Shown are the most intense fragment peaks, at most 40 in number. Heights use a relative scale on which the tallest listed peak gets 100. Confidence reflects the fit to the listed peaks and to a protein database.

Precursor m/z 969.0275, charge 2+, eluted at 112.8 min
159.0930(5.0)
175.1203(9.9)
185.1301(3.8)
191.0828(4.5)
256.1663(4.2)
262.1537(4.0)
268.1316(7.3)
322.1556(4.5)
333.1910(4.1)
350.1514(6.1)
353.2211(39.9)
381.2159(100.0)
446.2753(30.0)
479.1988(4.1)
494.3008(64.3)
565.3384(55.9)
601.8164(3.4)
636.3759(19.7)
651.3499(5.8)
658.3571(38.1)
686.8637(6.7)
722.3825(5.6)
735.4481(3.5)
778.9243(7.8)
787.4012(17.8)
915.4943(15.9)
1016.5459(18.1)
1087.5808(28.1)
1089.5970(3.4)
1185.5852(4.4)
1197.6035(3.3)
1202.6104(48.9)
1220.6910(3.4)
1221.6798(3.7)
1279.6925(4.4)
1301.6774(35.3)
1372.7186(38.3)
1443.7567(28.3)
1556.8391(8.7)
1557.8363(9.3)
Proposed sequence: IN[Ammonia-loss]GILAAVDATKEPDLASR - likely
Neutral mass: 1936.040 Da
Annotation:
175.1203	y1
185.1301	LA internal
256.1663	LAA internal
262.1537	y2
268.1316	b3
333.1910	y3
353.2211	a4
381.2159	b4
446.2753	y4
494.3008	b5
565.3384	b6
636.3759	b7
651.3499	y12++
658.3571	y6
686.8637	y13++
722.3825	y14++
735.4481	b8
778.9243	y15++
787.4012	y7
915.4943	y8
1016.5459	y9
1087.5808	y10
1185.5852	y11-NH3
1202.6104	y11
1279.6925	b13
1301.6774	y12
1372.7186	y13
1443.7567	y14
1556.8391	y15
1557.8363	y15 isotope

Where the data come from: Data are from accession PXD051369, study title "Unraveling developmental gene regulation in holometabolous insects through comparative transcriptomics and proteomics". Sample species: Bombyx mori. Experimental condition: material: whole animal; time: egg, freshly laid (white); stage: egg. The proteins were cleaved with trypsin. Instrument used: Orbitrap Exploris 480. Fragmentation used: HCD.